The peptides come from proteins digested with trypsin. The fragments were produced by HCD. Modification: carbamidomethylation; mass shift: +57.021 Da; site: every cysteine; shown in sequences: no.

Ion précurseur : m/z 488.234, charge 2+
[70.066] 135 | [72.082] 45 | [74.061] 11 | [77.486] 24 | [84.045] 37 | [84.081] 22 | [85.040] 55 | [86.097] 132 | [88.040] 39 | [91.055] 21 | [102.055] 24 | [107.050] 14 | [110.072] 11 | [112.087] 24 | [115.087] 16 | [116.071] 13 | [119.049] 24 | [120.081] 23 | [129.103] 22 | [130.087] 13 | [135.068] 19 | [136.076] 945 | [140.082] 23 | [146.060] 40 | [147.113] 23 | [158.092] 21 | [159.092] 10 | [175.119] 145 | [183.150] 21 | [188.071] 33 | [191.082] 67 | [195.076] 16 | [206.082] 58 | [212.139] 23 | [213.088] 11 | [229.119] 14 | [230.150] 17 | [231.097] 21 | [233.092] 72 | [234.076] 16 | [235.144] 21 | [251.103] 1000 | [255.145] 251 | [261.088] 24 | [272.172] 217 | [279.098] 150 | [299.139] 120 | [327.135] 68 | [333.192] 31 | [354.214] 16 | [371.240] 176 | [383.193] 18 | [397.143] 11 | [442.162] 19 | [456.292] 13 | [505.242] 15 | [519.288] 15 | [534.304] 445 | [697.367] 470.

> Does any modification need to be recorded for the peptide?
The answer is no.

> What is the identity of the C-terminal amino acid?
Residue: arginine (R).

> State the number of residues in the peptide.
Length: 7 residues.

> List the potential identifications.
{"DYYYVPR": "high"}

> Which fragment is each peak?
175.12	y1
272.17	y2
371.24	y3
534.30	y4
697.37	y5
279.10	b2
442.16	b3
158.09	y1-NH3
255.15	y2-NH3
354.21	y3-NH3
261.09	b2-H2O
88.04	a1
251.10	a2
299.14	internal YY-CO
327.14	internal YY
70.07	P immonium
72.08	V immonium
112.09	R-NH3 immonium
136.08	Y immonium

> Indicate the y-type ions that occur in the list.
y1, y2, y3, y4 and y5.